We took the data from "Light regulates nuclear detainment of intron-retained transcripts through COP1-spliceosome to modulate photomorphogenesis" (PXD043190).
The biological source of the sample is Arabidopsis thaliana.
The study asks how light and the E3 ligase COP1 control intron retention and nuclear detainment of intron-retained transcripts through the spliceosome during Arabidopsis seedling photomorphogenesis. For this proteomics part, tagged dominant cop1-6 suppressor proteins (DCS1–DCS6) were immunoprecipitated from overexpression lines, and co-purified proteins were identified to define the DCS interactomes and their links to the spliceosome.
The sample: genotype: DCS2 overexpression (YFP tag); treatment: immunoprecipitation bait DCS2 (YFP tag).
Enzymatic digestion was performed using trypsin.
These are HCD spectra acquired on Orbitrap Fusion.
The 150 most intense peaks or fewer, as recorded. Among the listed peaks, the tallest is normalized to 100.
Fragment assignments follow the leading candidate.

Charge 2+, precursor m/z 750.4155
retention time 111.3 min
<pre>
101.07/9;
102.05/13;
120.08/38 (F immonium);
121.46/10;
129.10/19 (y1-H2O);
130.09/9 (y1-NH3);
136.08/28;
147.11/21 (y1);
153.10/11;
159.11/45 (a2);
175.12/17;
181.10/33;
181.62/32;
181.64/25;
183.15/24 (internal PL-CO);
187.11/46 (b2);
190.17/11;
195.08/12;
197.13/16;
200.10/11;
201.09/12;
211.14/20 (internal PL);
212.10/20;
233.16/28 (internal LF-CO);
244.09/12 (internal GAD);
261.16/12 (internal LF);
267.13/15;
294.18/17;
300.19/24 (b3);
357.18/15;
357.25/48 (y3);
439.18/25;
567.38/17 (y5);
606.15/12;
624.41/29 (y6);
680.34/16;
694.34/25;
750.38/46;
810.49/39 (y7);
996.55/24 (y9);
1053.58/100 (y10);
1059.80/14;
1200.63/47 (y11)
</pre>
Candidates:
1) SVLFGADWGPLPLK, confident
Calculated monoisotopic mass: 1498.8184 Da | Precursor error: -1.3 ppm | Matched intensity: 57% | Cleavages seen: 9 of 13 | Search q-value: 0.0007 | Specificity: one end was not made by the enzyme | Stretches of unproven order: S1-V2, A6-D7, P10-L11, P12-L13